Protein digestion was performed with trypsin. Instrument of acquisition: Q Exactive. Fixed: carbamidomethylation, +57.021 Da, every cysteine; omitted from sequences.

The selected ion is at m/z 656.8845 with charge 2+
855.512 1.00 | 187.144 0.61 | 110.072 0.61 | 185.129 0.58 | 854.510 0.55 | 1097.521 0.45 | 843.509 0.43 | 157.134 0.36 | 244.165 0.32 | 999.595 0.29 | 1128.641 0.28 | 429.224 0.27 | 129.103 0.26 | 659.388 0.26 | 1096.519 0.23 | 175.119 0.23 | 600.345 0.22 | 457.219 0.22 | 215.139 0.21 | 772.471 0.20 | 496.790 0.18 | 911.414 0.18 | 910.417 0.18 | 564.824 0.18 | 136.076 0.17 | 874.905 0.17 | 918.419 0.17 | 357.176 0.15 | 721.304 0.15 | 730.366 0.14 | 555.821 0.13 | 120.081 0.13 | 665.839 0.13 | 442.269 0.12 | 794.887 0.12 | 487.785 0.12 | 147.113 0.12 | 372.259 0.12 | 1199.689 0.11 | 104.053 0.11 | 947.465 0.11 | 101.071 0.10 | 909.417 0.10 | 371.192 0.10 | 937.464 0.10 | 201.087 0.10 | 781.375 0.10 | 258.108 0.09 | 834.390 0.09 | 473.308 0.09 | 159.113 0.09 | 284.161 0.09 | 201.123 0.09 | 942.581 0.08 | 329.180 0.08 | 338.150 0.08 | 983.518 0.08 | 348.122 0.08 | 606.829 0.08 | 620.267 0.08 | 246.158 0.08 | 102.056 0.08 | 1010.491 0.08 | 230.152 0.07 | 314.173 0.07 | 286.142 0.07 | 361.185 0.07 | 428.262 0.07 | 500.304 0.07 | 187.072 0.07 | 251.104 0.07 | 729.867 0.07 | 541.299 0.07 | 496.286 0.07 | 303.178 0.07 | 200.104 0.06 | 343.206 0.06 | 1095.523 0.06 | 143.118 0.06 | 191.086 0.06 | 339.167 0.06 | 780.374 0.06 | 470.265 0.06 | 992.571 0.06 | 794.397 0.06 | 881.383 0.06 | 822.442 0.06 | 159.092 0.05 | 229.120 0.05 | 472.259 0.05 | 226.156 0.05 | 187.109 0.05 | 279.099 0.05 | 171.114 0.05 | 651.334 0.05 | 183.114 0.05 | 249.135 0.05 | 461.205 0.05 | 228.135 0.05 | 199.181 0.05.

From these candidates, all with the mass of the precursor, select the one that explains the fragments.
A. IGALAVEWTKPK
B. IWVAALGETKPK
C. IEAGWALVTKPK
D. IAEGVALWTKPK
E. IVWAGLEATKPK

Candidate D. Number of matched b and y ions: 8 for A, 8 for B, 11 for C, 19 for D and 7 for E.

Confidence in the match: near certain
Ion assignments: b2 = 185.129; y7 = 843.509; a2 = 157.134; y2 = 244.165; y9 = 999.595; y10 = 1128.641; y1-H2O = 129.103; y5 = 659.388; y11++ = 600.345; y6 = 772.471; y10++ = 564.824; int. AEGV = 357.176; y10-H2O++ = 555.821; a5 = 442.269; y1 = 147.113; y3 = 372.259; y11 = 1199.689; b4 = 371.192; int. AEG = 258.108; y4 = 473.308; y8 = 942.581; immonium E = 102.056; b3 = 314.173; int. EGV = 286.142; y9++ = 500.304; b6 = 541.299; b5 = 470.265; immonium W = 159.092; int. ALWT = 472.259; y2-H2O = 226.156; int. GVA = 228.135